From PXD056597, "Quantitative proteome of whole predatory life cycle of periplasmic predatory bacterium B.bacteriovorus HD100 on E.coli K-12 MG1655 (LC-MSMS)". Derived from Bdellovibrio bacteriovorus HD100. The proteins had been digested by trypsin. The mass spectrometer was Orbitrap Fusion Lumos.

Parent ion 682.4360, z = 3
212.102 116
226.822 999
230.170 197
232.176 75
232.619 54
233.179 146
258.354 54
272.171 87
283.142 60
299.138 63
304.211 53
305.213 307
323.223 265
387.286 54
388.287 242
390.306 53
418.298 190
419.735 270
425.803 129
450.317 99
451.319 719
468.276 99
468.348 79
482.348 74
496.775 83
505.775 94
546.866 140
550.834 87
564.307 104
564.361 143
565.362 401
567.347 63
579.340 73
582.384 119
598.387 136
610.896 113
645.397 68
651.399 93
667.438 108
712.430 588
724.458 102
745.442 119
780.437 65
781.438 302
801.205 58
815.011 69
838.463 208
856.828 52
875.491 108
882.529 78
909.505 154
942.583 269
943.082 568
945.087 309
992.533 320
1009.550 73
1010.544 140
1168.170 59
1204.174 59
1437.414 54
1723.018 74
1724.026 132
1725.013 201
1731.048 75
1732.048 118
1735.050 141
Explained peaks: y1 = 451.319, y3 = 712.430, tag ion = 305.213, b1 = 418.298, b4++ = 546.866, y2 = 598.387, b2++ = 425.803, b5++ = 582.384, b6++ = 610.896, b7++ = 667.438, b8++ = 724.458, y5 = 882.529, b3++ = 482.348, a1 = 390.306
Candidate: [TMTpro]-LK[TMTpro]IEAGLNFK[TMTpro]
How sure: 0.99
Lower-ranked matches: none
Modified residues: a TMTpro tag on the N-terminus, a TMTpro tag on K2 and a TMTpro tag on K10; Theoretical neutral mass: 2044.2866 Da; Intensity explained: 26%; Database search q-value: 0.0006; From protein: Uncharacterized protein (Bd1601, Q6MMM5); Position in protein: 281-290; Residues the ladder does not order: none
Looks chimeric with: [TMTpro]-YVDVGATYYFNK[TMTpro] [z=3] - y2 = 565.362, b2 = 567.347, b4 = 781.438, b5 = 838.463, y4 = 875.491, b7 = 1010.544